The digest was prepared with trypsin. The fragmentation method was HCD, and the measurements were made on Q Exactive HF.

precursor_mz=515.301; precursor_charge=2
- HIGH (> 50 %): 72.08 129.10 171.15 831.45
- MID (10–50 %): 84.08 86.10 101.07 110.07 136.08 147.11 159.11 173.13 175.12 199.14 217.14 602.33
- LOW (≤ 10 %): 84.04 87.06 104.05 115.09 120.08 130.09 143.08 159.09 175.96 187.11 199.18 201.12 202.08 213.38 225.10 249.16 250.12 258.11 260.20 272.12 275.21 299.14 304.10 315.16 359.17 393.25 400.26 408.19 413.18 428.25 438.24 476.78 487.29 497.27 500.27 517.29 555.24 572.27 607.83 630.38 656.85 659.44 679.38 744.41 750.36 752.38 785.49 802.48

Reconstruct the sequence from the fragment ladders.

The precursor is at m/z 515.301, its charge is 2+, and its neutral mass is 1028.587 Da.

Reading from the C-terminal end, the y series starts at water plus a proton (19.018):
y1 147.11: +128.09 = K
y2 260.20: +113.09 = L/I
y4 517.29: +257.09 = a gap that could be E + Q
y5 630.38: +113.09 = L/I
y6 744.41: +114.03 = N
y7 831.45: +87.04 = S
From the last y ion to the whole peptide (MH+): 198.14 = maybe V + V

Reading, N- to C-terminus: [gap 198.14]SNL[gap 257.09]LK (unresolved stretches are given as masses). L = Leu or Ile.

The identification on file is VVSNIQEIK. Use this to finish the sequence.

- VV: calculated 198.137, observed 198.14
- QE: calculated 257.101, observed 257.09
Total: 1028.587 Da calculated, 1028.587 Da from the precursor.

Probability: 99%
Interpreted peaks: 171.15 -> a(2); 72.08 -> imm. V; 831.45 -> y(7); 129.10 -> y(1)-H2O; 86.10 -> imm. L/I; 84.08 -> imm. K-NH3; 199.14 -> b(2); 159.11 -> int VS-CO; 147.11 -> y(1); 101.07 -> imm. Q; 315.16 -> int SNI; 84.04 -> imm. E-H2O; 130.09 -> y(1)-NH3; 517.29 -> y(4); 202.08 -> int SN; 744.41 -> y(6); 260.20 -> y(2); 752.38 -> b(7)-H2O; 187.11 -> int VS; 87.06 -> imm. N; 630.38 -> y(5); 500.27 -> y(4)-NH3; 258.11 -> int QE